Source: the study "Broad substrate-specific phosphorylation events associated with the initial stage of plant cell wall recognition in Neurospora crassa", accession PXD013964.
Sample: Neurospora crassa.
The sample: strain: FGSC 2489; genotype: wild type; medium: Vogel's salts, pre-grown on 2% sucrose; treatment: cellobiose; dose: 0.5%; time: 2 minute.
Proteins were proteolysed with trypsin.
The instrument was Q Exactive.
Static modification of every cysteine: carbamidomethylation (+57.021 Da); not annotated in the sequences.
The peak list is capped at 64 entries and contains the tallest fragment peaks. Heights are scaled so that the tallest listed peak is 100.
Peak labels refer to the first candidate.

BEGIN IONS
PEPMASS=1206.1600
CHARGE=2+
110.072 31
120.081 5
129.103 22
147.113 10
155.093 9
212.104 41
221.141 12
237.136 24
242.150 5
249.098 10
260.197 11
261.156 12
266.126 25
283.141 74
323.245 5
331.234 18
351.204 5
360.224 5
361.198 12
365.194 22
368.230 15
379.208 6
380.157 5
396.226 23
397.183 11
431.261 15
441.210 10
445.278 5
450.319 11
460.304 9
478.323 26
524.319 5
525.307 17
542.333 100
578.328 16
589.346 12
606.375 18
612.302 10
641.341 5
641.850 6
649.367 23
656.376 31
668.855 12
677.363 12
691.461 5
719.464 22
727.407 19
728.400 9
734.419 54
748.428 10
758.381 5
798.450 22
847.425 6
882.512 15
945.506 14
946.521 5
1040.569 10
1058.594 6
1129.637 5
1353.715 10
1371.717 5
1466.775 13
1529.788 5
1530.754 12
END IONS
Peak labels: 110.072 -> imm(H) | 120.081 -> imm(F) | 129.103 -> y(1)-H2O | 147.113 -> y(1) | 212.104 -> int NP | 237.136 -> int VH | 242.150 -> int QL | 260.197 -> y(2) | 266.126 -> int HQ | 283.141 -> int ANP | 323.245 -> b(3)-H2O | 331.234 -> y(3) | 365.194 -> int VHQ | 379.208 -> int HQL | 396.226 -> int PNAL | 397.183 -> int ANPN | 445.278 -> y(4) | 450.319 -> a(4) | 460.304 -> b(4)-H2O | 478.323 -> b(4) | 525.307 -> y(5)-NH3 | 542.333 -> y(5) | 589.346 -> b(5)-NH3 | 606.375 -> b(5) | 641.850 -> b(11)++ | 656.376 -> y(6) | 668.855 -> b(12)-NH3++ | 677.363 -> b(12)++ | 691.461 -> a(6) | 719.464 -> b(6) | 727.407 -> y(7) | 798.450 -> y(8) | 882.512 -> b(7) | 945.506 -> y(9) | 1040.569 -> b(9) | 1058.594 -> y(10) | 1129.637 -> y(11) | 1353.715 -> b(12) | 1371.717 -> y(13) | 1529.788 -> y(15)
Putative peptide: KLVHQLYSANQALFAANPNALK (99%)
Modified residues: none
Molecular formula: C110H175N31O30
Error: -2.8 ppm
Bonds covered: 16 of 21
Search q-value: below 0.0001
Protein: Karyopherin Kap123 (NCU05650, Q7S610)
Protein positions: 1068-1089
Species: Neurospora crassa
Observed mass: 2410.305 Da
Residues the ladder does not order: K1-H4, S8-A9, N10-Q11